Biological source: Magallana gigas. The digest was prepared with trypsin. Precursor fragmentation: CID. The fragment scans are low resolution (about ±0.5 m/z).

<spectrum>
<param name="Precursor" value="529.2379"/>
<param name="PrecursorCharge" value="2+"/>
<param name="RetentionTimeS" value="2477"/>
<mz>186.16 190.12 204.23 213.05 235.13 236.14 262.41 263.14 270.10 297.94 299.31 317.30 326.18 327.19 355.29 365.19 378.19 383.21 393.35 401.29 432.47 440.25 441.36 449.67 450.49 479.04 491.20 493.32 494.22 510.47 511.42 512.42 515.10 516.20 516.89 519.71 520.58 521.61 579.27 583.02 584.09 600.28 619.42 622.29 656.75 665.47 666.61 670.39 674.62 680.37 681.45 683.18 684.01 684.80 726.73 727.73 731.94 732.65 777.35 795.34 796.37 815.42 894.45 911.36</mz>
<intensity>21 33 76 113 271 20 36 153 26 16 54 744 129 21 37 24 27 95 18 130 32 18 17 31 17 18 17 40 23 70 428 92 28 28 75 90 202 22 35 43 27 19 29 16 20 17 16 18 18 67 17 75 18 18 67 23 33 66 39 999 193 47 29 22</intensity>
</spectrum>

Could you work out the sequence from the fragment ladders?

The precursor appears at m/z 529.2379 with charge 2+; its neutral mass is 1056.461 Da.

y series | from C-terminus | start H2O + H+ (19.018):
y ion 579.27: +560.25 = an unresolved gap
y ion 680.37: +101.10 = T
y ion 795.34: +114.97 = D
y ion 894.45: +99.11 = V
Subtract the last y ion from the whole peptide (MH+): 163.02 = Y

b series, reading in from the N-terminus, initial value a proton (1.007):
b2 263.14: +262.13 = tentatively D + F, or D + M(+15.99), or M + M, or V + Y, order unknown
b3 378.19: +115.05 = D
b ion 911.36: +533.17 = an unresolved gap
Step from the final b ion to the whole peptide (MH+ - H2O): 128.10 = K/Q

Between the cleavages of b 911.36 and y 579.27, by the precursor mass: 432.15 = an unresolved gap

Result: YVDT[gap 432.15](K/Q), incomplete where a mass is shown.

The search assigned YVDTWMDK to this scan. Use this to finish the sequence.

432.15 Da is WMD, whose residues add up to 432.147.
Its calculated mass is 1056.459 Da, and the precursor gives 1056.461.

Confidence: 0.99
Peak annotations: y6 (795.34), a2 (235.13), prec-H2O++ (520.58), b2 (263.14), y5 (680.37), y6-H2O (777.35), y4 (579.27), y7 (894.45), b3 (378.19), b7 (911.36), y5 M+1 (681.45)